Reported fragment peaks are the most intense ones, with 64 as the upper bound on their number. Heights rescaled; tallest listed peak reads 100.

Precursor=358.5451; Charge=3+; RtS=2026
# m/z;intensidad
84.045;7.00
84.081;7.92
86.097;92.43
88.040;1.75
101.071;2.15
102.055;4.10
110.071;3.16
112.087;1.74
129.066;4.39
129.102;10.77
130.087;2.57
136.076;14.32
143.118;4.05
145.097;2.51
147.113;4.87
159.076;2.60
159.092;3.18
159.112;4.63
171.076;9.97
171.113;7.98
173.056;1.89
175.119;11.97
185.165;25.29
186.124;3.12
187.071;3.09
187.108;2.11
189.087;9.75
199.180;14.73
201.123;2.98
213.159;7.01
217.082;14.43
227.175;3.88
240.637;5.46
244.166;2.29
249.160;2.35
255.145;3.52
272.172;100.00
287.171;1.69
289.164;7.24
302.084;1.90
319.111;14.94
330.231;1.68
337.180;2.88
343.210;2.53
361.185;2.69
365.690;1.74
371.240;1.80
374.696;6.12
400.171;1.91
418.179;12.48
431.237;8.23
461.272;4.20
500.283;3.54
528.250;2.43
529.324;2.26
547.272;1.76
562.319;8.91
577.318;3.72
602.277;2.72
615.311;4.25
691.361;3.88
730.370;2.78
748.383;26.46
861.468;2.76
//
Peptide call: VLLGETGKEK 0.99
Modifications: none; Molecular formula: C47H84N12O16; Precursor error: +0.6 ppm; Matched intensity: 43%; Cleavages seen: 6 of 9; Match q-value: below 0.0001; Order not fixed by the main ion series: V1-L2, G7-E9
Peak labels:
| m/z | ion |
|---|---|
| 147.113 | y(1) |
| 461.272 | y(4) |
| 562.319 | y(5) |
| 691.361 | y(6) |
| 748.383 | y(7) |
| 374.696 | y(7)²⁺ |
| 861.468 | y(8) |
| 431.237 | y(8)²⁺ |
| 213.159 | b(2) |
| 129.102 | y(1)-H2O |
| 130.087 | y(1)-NH3 |
| 337.180 | y(6)-H2O²⁺ |
| 730.370 | y(7)-H2O |
| 365.690 | y(7)-H2O²⁺ |
| 185.165 | a(2) |
| 287.171 | TGK internal |
| 84.045 | imm E-H2O |
| 84.081 | imm K-NH3 |
| 86.097 | imm L/I |
| 102.055 | imm E |

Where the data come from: Organisms in this study: Homo sapiens and Mus musculus. Proteins were digested with trypsin. Acquisition instrument: Q Exactive.